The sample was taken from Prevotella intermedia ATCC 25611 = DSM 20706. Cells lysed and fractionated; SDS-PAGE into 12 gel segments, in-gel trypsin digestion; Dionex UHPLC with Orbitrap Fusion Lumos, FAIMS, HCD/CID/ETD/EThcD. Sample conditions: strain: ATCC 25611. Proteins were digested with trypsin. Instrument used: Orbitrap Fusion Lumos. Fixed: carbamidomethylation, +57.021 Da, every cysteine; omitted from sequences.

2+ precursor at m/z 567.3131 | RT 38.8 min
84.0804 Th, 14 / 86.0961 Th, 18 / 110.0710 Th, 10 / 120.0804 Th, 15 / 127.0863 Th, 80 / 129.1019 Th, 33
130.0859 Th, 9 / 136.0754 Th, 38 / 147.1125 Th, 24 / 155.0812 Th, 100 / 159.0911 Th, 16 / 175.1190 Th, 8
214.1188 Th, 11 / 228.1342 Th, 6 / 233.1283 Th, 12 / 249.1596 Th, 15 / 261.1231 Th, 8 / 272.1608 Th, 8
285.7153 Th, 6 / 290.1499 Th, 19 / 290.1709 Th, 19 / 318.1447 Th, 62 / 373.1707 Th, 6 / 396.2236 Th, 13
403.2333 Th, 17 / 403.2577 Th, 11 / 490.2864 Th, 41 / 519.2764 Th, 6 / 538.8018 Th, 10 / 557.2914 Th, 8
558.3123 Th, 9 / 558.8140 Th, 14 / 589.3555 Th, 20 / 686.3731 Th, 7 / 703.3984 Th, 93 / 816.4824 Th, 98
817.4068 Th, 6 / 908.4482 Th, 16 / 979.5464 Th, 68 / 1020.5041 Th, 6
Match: GPYINVSLE[+14.0157]K, 90%
Formula: C52H84N12O16 | Calculated mass: 1132.6128 Da | Precursor error: -1.0 ppm | Order taken from the database: none
Fragment matches:
84.0804 Th, 14 "imm K-NH3" / 86.0961 Th, 18 "imm L/I" / 110.0710 Th, 10 "?" / 120.0804 Th, 15 "?" / 127.0863 Th, 80 "a2+" / 129.1019 Th, 33 "y1-H2O+"
130.0859 Th, 9 "y1-NH3+" / 136.0754 Th, 38 "imm Y" / 147.1125 Th, 24 "y1+" / 155.0812 Th, 100 "b2+" / 159.0911 Th, 16 "?" / 175.1190 Th, 8 "?"
214.1188 Th, 11 "internal NV" / 228.1342 Th, 6 "internal IN" / 233.1283 Th, 12 "internal PY-CO" / 249.1596 Th, 15 "?" / 261.1231 Th, 8 "internal PY" / 272.1608 Th, 8 "y2-H2O+"
285.7153 Th, 6 "?" / 290.1499 Th, 19 "a3+" / 290.1709 Th, 19 "y2+" / 318.1447 Th, 62 "b3+" / 373.1707 Th, 6 "?" / 396.2236 Th, 13 "?"
403.2333 Th, 17 "?" / 403.2577 Th, 11 "y3+" / 490.2864 Th, 41 "y4+" / 519.2764 Th, 6 "?" / 538.8018 Th, 10 "y9++" / 557.2914 Th, 8 "?"
558.3123 Th, 9 "parent-H2O++" / 558.8140 Th, 14 "?" / 589.3555 Th, 20 "y5+" / 686.3731 Th, 7 "y6-NH3+" / 703.3984 Th, 93 "y6+" / 816.4824 Th, 98 "y7+"
817.4068 Th, 6 "?" / 908.4482 Th, 16 "?" / 979.5464 Th, 68 "y8+" / 1020.5041 Th, 6 "?"